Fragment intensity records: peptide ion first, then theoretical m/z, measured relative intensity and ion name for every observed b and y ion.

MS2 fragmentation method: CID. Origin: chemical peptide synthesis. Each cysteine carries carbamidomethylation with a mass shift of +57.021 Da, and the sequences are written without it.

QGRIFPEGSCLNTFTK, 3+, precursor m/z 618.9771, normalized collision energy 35
> 610.3195 100 [y5]
> 602.3409 83 [b5]
> 723.4036 67 [y6]
> 566.7639 50 [b10^2+]
> 486.7485 47 [b9^2+]
> 854.9092 42 [b15^2+]
> 455.2725 41 [b4]
> 883.4342 41 [y7]
> 627.2952 35 [y11^2+]
> 828.4363 33 [b7]
> 514.2475 33 [y9^2+]
> 442.2207 32 [y7^2+]
> 1027.4877 30 [y9]
> 443.2325 29 [b8^2+]
> 414.7218 28 [b7^2+]
> 496.2766 27 [y4]
> 885.4577 23 [b8]
> 680.3273 22 [b12^2+]
> 804.3854 22 [b14^2+]
> 730.8512 20 [b13^2+]
> 485.7368 16 [y8^2+]
> 395.2289 14 [y3]
> 835.4219 14 [y14^2+]
> 970.4662 13 [y8]
> 757.3714 12 [y13^2+]
> 972.4897 10 [b9]
> 248.1605 10 [y2]
> 301.6741 8 [b5^2+]
> 350.2005 8 [b6^2+]
> 578.7688 7 [y10^2+]
> 342.1884 6 [b3]
> 863.9327 5 [y15^2+]
> 700.8294 5 [y12^2+]
> 1156.5303 5 [y10]
> 228.1399 3 [b4^2+]
> 1253.5830 3 [y11]
> 623.3058 2 [b11^2+]
> 699.3937 2 [b6]
> 1132.5204 2 [b10]
> 362.2054 1 [y6^2+]
> 198.1181 1 [y3^2+]
> 186.0873 1 [b2]

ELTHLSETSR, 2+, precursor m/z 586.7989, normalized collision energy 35
> 579.2733 100 [y5]
> 465.7356 66 [y8^2+]
> 692.3574 52 [y6]
> 415.2118 41 [y7^2+]
> 829.4163 20 [y7]
> 522.2776 17 [y9^2+]
> 363.1987 17 [y3]
> 492.2412 14 [y4]
> 930.4639 14 [y8]
> 481.2405 13 [b4]
> 594.3246 10 [b5]
> 810.3992 7 [b7]
> 681.3566 5 [b6]
> 911.4469 5 [b8]
> 262.1510 3 [y2]
> 1043.5480 2 [y9]
> 998.4789 2 [b9]
> 243.1339 2 [b2]
> 175.1190 2 [y1]
> 344.1816 1 [b3]
> 456.2271 1 [b8^2+]
> 499.7431 1 [b9^2+]
> 290.1403 1 [y5^2+]

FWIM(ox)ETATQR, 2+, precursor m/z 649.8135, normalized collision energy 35
> 965.4720 100 [y8]
> 852.3880 78 [y7]
> 334.1550 56 [b2]
> 576.2793 44 [y9^2+]
> 576.3100 44 [y5]
> 705.3526 39 [y6]
> 483.2397 36 [y8^2+]
> 475.2623 29 [y4]
> 404.2252 21 [y3]
> 594.2745 20 [b4]
> 447.2391 14 [b3]
> 723.3171 14 [b5]
> 824.3647 12 [b6]
> 895.4019 12 [b7]
> 1124.5081 6 [b9]
> 303.1775 6 [y2]
> 996.4495 4 [b8]
> 1151.5514 2 [y9]
> 426.6976 2 [y7^2+]
> 353.1799 1 [y6^2+]

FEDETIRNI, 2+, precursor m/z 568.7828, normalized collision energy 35
> 860.4472 100 [y7]
> 503.2354 59 [b8^2+]
> 402.2459 51 [y3]
> 277.1183 39 [b2]
> 515.3300 31 [y4]
> 616.3777 30 [y5]
> 891.4207 30 [b7]
> 745.4203 19 [y6]
> 392.1452 17 [b3]
> 521.1878 14 [b4]
> 246.1448 11 [y2]
> 735.3196 10 [b6]
> 622.2355 8 [b5]
> 1005.4636 7 [b8]
> 495.2485 6 [y8^2+]
> 446.2140 4 [b7^2+]
> 989.4898 4 [y8]
> 430.7273 1 [y7^2+]
> 373.2138 1 [y6^2+]
> 258.1686 1 [y4^2+]

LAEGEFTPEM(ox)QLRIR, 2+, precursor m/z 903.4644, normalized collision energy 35
> 746.8824 100 [y12^2+]
> 653.8505 34 [y10^2+]
> 832.4822 27 [y6]
> 1631.8098 21 [b14]
> 974.4465 18 [b9]
> 748.3512 13 [b7]
> 580.3162 11 [y9^2+]
> 1058.5775 10 [y8]
> 685.4468 9 [y5]
> 557.3882 7 [y4]
> 529.7924 7 [y8^2+]
> 1518.7257 6 [b13]
> 846.9223 6 [y14^2+]
> 500.2351 6 [b5]
> 288.2030 4 [y2]
> 811.4037 4 [y13^2+]
> 845.4039 4 [b8]
> 816.4085 4 [b14^2+]
> 718.3718 4 [y11^2+]
> 647.3035 4 [b6]
> 1159.6252 4 [y9]
> 314.1711 3 [b3]
> 371.1925 2 [b4]
> 444.3041 2 [y3]
> 1121.4819 1 [b10]
> 1306.6936 1 [y10]
> 759.8665 1 [b13^2+]
> 481.2660 1 [y7^2+]
> 961.5248 1 [y7]
> 1249.5405 1 [b11]
> 1362.6246 1 [b12]
> 1492.7577 1 [y12]
> 1435.7362 1 [y11]

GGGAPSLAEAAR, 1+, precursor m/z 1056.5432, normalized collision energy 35
> 814.4418 100 [y8]
> 942.5003 96 [y10]
> 317.1932 41 [y3]
> 885.4789 36 [y9]
> 882.4316 28 [b11]
> 630.3569 27 [y6]
> 811.3945 26 [b10]
> 740.3574 20 [b9]
> 517.2729 19 [y5]
> 611.3148 17 [b8]
> 540.2776 15 [b7]
> 999.5218 12 [y11]
> 717.3890 9 [y7]
> 446.2358 9 [y4]
> 427.1936 6 [b6]
> 340.1616 5 [b5]

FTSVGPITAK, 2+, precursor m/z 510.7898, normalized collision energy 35
> 772.4564 100 [y8]
> 586.3559 72 [y6]
> 249.1234 33 [b2]
> 529.3344 18 [y5]
> 685.4243 15 [y7]
> 435.2238 10 [b4]
> 492.2453 9 [b5]
> 319.1976 6 [y3]
> 873.5040 5 [y9]
> 386.7318 4 [y8^2+]
> 336.1554 2 [b3]
> 437.2556 2 [y9^2+]
> 702.3821 2 [b7]
> 874.4669 2 [b9]
> 803.4298 1 [b8]
> 218.1499 1 [y2]
> 265.1708 1 [y5^2+]
> 432.2816 1 [y4]
> 147.1128 1 [y1]
> 293.6816 1 [y6^2+]
> 343.2158 1 [y7^2+]
> 589.2980 1 [b6]

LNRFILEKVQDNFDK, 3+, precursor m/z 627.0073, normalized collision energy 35
> 886.5145 100 [b7]
> 866.9545 96 [b14^2+]
> 865.4050 90 [y7]
> 523.2511 82 [y4]
> 678.8853 79 [b11^2+]
> 766.3366 70 [y6]
> 757.4719 65 [b6]
> 557.3426 59 [b9^2+]
> 644.3879 46 [b5]
> 497.2536 31 [y8^2+]
> 1014.6095 30 [b8]
> 638.2780 30 [y5]
> 748.3932 28 [y12^2+]
> 531.3038 18 [b4]
> 618.3170 17 [y10^2+]
> 993.5000 16 [y8]
> 507.8084 15 [b8^2+]
> 262.1292 12 [y4^2+]
> 262.1397 12 [y2]
> 809.4410 11 [b13^2+]
> 826.4437 11 [y13^2+]
> 433.2061 11 [y7^2+]
> 384.2354 9 [b3]
> 735.9068 7 [b12^2+]
> 409.2082 7 [y3]
> 1122.5426 7 [y9]
> 561.7749 6 [y9^2+]
> 883.4652 6 [y14^2+]
> 1113.6779 6 [b9]
> 228.1343 4 [b2]
> 322.6976 2 [b5^2+]
> 383.6719 2 [y6^2+]
> 1235.6266 2 [y10]
> 621.3719 1 [b10^2+]
> 379.2396 1 [b6^2+]
> 1241.7365 1 [b10]
> 1356.7634 1 [b11]
> 266.1555 1 [b4^2+]
> 1348.7107 1 [y11]

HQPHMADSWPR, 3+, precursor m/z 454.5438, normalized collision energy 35
> 500.2269 100 [y8^2+]
> 500.2365 100 [b4]
> 731.3471 85 [y6]
> 660.3100 84 [y5]
> 409.1741 71 [b7^2+]
> 316.1421 70 [b5^2+]
> 351.6606 60 [b6^2+]
> 545.2831 60 [y4]
> 250.6219 57 [b4^2+]
> 266.1248 32 [b2]
> 431.6974 25 [y7^2+]
> 862.3876 23 [y7]
> 272.1717 15 [y2]
> 175.1190 13 [y1]
> 612.7826 10 [y10^2+]
> 366.1772 9 [y6^2+]
> 458.2510 4 [y3]
> 363.1775 3 [b3]
> 817.3410 3 [b7]
> 273.1452 3 [y4^2+]
> 631.2769 3 [b5]
> 702.3140 2 [b6]
> 999.4465 2 [y8]
> 330.6586 1 [y5^2+]
> 904.3730 1 [b8]
> 1090.4523 1 [b9]

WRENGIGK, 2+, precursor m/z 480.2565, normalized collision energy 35
> 374.2398 100 [y4]
> 472.2303 98 [b3]
> 204.1343 39 [y2]
> 343.1877 14 [b2]
> 147.1128 7 [y1]
> 317.2183 6 [y3]
> 756.3787 5 [b6]
> 813.4002 3 [b7]
> 309.1663 2 [y6^2+]
> 407.2037 2 [b7^2+]
> 387.2169 1 [y7^2+]
> 322.1510 1 [b5^2+]
> 643.2947 1 [b5]
> 488.2827 1 [y5]
> 773.4265 1 [y7]
> 293.6403 1 [b4^2+]

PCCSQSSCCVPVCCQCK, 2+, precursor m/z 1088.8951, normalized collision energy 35
> 951.3845 100 [y7]
> 1226.4058 35 [b10]
> 755.2633 16 [y5]
> 1544.5782 10 [y12]
> 1422.5269 10 [b12]
> 1457.5463 8 [y11]
> 1370.5142 7 [y10]
> 1210.4835 5 [y9]
> 633.2119 5 [b5]
> 1050.4529 5 [y8]
> 418.1213 3 [b3]
> 595.2327 3 [y4]
> 1759.6688 3 [y14]
> 854.3317 3 [y6]
> 960.3534 2 [y15^2+]
> 1040.3688 2 [y16^2+]
> 1672.6368 2 [y13]
> 720.2440 2 [b6]
> 1582.5575 1 [b13]
> 967.3066 1 [b8]
> 1870.6467 1 [b15]
> 1919.6996 1 [y15]
> 1742.5881 1 [b14]
> 1127.3373 1 [b9]
> 505.1534 1 [b4]
> 1323.4585 1 [b11]
> 807.2760 1 [b7]
> 435.2020 1 [y3]
> 880.3381 1 [y14^2+]